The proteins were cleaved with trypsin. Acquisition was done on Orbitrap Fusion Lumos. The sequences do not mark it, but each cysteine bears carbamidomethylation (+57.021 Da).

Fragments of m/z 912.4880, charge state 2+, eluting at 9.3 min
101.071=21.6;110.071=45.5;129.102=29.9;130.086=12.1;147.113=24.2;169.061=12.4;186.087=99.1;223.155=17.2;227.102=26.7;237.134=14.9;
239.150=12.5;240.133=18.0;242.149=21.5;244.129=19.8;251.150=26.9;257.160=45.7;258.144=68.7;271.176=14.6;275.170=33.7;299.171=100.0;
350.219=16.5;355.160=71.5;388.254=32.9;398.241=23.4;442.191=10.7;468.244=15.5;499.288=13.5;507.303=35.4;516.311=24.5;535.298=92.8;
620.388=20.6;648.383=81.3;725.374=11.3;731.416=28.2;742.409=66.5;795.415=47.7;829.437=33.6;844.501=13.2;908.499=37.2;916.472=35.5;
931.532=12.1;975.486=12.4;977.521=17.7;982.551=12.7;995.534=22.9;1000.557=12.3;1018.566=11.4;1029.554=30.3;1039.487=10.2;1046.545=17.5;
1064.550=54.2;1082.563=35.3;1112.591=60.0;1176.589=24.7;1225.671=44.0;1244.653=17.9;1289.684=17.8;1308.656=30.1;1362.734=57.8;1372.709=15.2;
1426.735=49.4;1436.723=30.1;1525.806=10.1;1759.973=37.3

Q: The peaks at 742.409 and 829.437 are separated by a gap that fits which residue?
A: Gap 87.028: serine (S), residue mass 87.032.

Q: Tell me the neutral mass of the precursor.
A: 1822.961 Da, found by subtracting 1.00728 from the m/z and multiplying the difference by 2.

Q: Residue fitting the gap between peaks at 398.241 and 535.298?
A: The observed gap, 137.057, agrees with the residue mass of histidine (H), 137.059.

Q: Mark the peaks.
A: 147.113 (y1 +K), 275.170 (y2 +Q), 388.254 (y3 +I), 516.311 (y4 +Q), 742.409 (y6 +PE), 829.437 (y7 +S), 916.472 (y8 +S), 1029.554 (y9 +L), 1176.589 (y10 +M[Oxidation]), 1289.684 (y11 +L), 1426.735 (y12 +H), 1525.806 (y13 +V), 186.087 (b2 +AN), 299.171 (b3 +I), 398.241 (b4 +V), 535.298 (b5 +H), 648.383 (b6 +L), 795.415 (b7 +M[Oxidation]), 908.499 (b8 +L), 995.534 (b9 +S), 1082.563 (b10 +S), 1308.656 (b12 +PE), 1436.723 (b13 +Q), 129.102 (y1-H2O), 130.086 (y1-NH3), 257.160 (y2-H2O), 258.144 (y2-NH3), 499.288 (y4-NH3), 725.374 (y6-NH3), 1112.591 (y10-CH4SO), 1225.671 (y11-CH4SO), 1362.734 (y12-CH4SO), 169.061 (b2-NH3), 731.416 (b7-CH4SO), 844.501 (b8-CH4SO), 931.532 (b9-CH4SO), 977.521 (b9-H2O), 1018.566 (b10-CH4SO), 1064.550 (b10-H2O), 1244.653 (b12-CH4SO), 271.176 (a3), 507.303 (a5), 620.388 (a6), 223.155 (internal HL-CO), 227.102 (internal PE), 237.134 (internal VH), 242.149 (internal QI), 251.150 (internal HL), 350.219 (internal IVH), 355.160 (internal PEQ), 442.191 (internal SPEQ), 468.244 (internal PEQI), 101.071 (Imm-Q), 110.071 (Imm-H)

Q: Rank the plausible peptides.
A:
1. ANIVHLM[Oxidation]LSSPEQIQK (0.99)